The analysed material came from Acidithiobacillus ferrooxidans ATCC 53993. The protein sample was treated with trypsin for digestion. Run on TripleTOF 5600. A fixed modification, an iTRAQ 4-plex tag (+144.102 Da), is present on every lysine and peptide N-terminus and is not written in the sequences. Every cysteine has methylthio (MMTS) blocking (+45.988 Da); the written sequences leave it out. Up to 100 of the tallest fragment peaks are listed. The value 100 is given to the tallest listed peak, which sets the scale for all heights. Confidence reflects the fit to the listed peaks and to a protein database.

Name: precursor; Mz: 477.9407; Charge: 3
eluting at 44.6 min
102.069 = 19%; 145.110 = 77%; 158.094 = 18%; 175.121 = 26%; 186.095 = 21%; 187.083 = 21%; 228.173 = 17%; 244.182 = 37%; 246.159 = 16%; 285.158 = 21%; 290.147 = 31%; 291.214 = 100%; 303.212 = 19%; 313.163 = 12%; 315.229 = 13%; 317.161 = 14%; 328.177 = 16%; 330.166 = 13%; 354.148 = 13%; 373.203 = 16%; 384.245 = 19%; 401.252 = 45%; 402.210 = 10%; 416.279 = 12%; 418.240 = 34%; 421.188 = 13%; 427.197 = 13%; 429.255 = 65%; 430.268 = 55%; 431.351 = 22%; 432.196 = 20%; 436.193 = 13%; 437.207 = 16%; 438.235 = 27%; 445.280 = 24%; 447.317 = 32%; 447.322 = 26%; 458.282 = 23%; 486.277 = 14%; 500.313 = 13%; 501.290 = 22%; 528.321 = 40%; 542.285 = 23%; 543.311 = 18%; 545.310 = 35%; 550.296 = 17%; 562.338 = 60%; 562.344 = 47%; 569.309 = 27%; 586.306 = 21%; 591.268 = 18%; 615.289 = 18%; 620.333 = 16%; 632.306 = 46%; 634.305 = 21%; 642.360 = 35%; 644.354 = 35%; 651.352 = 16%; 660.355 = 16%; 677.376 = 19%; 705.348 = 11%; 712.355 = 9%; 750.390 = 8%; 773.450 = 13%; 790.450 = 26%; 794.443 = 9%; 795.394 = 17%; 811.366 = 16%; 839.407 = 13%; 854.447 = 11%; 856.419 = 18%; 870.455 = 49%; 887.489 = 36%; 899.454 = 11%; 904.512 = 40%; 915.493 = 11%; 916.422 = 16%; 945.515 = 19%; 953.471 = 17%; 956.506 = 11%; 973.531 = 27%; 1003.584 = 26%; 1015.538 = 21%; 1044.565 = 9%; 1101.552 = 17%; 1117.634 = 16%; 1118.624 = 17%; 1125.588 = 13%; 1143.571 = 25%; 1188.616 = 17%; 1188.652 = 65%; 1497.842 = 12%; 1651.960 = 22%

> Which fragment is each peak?
145.110 is tag ion | 244.182 is b1+ | 285.158 is internal ANV | 291.214 is y1+ | 429.255 is b3+ | 447.317 is y2+ | 528.321 is b4+ | 545.310 is y3-NH3+ | 550.296 is y8-H2O++ | 562.344 is y3+ | 586.306 is y9-NH3++ | 642.360 is b5+ | 660.355 is y4-NH3+ | 677.376 is y4+ | 790.450 is y5+ | 904.512 is y6+ | 1003.584 is y7+ | 1188.652 is y9+

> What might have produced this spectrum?
VANVNLDDRK
ID confidence: 99%

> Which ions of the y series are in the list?
y1, y2, y3, y4, y5, y6, y7 and y9.

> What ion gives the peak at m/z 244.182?
The peak at m/z 244.182 comes from b1+, that is, the first residue (V), charge 1+.

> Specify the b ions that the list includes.
b1, b3, b4 and b5.